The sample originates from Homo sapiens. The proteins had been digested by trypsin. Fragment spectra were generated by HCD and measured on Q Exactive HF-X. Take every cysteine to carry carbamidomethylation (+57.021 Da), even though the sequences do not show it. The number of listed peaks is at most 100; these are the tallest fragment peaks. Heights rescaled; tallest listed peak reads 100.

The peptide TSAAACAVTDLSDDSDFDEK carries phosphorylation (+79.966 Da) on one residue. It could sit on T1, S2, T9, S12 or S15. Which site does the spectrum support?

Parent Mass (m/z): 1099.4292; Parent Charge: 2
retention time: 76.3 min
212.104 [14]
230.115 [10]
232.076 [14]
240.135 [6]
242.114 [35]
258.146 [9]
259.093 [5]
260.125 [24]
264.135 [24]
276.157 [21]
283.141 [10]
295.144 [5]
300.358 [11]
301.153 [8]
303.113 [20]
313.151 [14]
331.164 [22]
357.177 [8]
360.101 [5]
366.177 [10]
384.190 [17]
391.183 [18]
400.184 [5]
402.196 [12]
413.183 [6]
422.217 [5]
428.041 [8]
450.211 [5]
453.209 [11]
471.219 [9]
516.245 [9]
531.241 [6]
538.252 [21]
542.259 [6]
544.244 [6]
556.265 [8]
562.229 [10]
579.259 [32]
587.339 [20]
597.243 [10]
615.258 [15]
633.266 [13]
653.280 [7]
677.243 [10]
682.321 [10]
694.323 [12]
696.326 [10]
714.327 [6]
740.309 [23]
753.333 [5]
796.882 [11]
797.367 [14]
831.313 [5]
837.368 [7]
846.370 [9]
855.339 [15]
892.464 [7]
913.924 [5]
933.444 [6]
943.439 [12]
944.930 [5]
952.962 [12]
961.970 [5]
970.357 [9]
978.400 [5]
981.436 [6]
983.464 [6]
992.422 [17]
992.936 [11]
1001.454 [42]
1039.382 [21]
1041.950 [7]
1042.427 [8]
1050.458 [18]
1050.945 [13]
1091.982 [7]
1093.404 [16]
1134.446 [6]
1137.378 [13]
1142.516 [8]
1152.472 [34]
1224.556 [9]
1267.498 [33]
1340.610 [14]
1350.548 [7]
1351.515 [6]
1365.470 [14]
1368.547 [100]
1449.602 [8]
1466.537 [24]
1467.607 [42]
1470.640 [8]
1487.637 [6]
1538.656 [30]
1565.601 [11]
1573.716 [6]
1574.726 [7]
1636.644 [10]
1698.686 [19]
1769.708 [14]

ion(s): y9+ at 1137.378 and y11+ at 1365.470 | fits: S12 | does not fit: T9. Fits S12, not S15: y6+ at 740.309, y7+ at 855.339 and y8+ at 970.357. Take b3+ at 260.125, b4+ at 331.164 and y12+ at 1466.537: this evidence fits S12 and not S2. The modification is located at S12, i.e. TSAAACAVTDLS(ph)DDSDFDEK.

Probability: 99%
Assigned peaks:
- y2+, 276.157
- y3+, 391.183
- y4+, 538.252
- y5+, 653.280
- y6+, 740.309
- y7+, 855.339
- y8+, 970.357
- y9+, 1137.378
- y11+, 1365.470
- y12+, 1466.537
- y13+, 1565.601
- y14+, 1636.644
- b3+, 260.125
- b4+, 331.164
- b5+, 402.196
- b6+, 562.229
- b7+, 633.266
- y2-H2O+, 258.146
- y9-H3PO4+, 1039.382
- y10-H3PO4+, 1152.472
- y11-H3PO4+, 1267.498
- y12-H3PO4+, 1368.547
- y13-H3PO4+, 1467.607
- y14-H3PO4+, 1538.656
- y15-H3PO4+, 1698.686
- y16-H3PO4+, 1769.708
- b3-H2O+, 242.114
- b4-H2O+, 313.151
- b5-H2O+, 384.190
- b7-H2O+, 615.258
- b8-H2O+, 714.327
- p-H3PO4++, 1050.458
- SAA-H2O internal, 212.104
- SAA internal, 230.115
- AC internal, 232.076
- SAAA internal, 301.153
- AAC internal, 303.113